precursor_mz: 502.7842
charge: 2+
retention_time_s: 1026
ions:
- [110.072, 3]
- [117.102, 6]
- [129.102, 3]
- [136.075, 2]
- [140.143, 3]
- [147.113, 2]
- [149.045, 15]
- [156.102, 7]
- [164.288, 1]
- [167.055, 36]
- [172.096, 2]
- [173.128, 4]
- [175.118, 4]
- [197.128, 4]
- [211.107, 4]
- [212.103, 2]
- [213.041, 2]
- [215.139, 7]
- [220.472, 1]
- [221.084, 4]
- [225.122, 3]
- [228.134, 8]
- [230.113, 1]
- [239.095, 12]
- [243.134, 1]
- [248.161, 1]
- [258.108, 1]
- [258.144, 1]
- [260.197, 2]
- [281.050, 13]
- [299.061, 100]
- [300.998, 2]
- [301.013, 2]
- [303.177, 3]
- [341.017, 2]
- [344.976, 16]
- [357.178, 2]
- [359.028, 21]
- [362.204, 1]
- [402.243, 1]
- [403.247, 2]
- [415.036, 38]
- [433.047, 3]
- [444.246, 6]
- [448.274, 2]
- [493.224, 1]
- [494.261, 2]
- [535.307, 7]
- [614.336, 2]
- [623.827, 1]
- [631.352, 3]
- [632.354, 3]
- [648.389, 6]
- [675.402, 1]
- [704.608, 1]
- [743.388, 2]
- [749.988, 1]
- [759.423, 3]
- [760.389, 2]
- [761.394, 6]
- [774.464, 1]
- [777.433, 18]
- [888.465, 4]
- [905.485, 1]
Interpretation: VQEISK(lac)TK
ID confidence: probable, 90%
Chemical formula: C43H77N11O16; Precursor error: -1.1 ppm; Matched intensity: 16%; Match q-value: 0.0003; Order taken from the database: none
Interpreted peaks:
y6	777.433
b2	228.134
y4	535.307
y5	648.389
y7-H2O++	444.246
y7-NH3	888.465
b2-NH3	211.107
y6-H2O	759.423
y1-H2O	129.102
y1	147.113
b3	357.178
y3	448.274
y7	905.485
y2	248.161

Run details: Sampled organism(s): Frankliniella sp. BIOUG14947-G11. Whole thrips ground in liquid nitrogen, urea lysis, TCA precipitation, trypsin digestion, anti-L-lactyllysine antibody immunoaffinity enrichment; nanoLC reversed-phase C18, 60 min gradient, Orbitrap data-dependent MS/MS (HCD). Conditions of this sample: material: whole insect; extract: anti-lactyllysine immunoaffinity enrichment. The protease used was trypsin. Fragmentation: HCD; instrument: Q Exactive HF.